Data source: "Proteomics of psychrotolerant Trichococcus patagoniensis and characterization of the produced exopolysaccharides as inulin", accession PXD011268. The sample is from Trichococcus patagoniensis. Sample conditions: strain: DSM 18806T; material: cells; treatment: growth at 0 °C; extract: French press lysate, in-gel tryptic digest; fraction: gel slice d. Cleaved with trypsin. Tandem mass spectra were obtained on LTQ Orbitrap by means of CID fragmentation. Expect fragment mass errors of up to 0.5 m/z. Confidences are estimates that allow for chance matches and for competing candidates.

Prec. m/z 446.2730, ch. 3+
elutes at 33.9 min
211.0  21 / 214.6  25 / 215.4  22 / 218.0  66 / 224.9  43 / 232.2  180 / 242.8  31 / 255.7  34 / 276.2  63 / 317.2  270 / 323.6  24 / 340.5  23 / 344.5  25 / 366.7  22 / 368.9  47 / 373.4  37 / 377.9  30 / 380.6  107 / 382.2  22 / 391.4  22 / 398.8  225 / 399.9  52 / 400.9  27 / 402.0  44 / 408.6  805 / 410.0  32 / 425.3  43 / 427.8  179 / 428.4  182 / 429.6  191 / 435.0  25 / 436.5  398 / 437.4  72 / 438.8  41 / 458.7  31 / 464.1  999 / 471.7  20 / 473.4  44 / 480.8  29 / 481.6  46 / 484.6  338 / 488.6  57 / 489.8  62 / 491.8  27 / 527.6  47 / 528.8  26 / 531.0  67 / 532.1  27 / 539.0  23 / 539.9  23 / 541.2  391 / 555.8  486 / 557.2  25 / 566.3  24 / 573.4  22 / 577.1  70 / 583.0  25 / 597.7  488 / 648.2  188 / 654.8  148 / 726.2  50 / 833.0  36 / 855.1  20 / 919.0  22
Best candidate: AAIIITHIIDTR
Confidence: 0.95
PTMs: none
Formula: C60H105N17O17
Calculated mass: 1335.7874 Da
Precursor error: +7.3 ppm
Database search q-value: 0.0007
Protein match: Nucleotide-binding universal stress UspA family protein (C8U37_101166, A0A2T5IR85)
Position in protein: 34-45
Observed mass: 1335.797 Da
Residues whose order the peaks leave open: H7-D10, T11-R12
Fragment ions:
mz,ion
276.2,y2+
377.9,y6++
428.4,y7++
484.6,y8++
541.2,y9++
597.7,y10++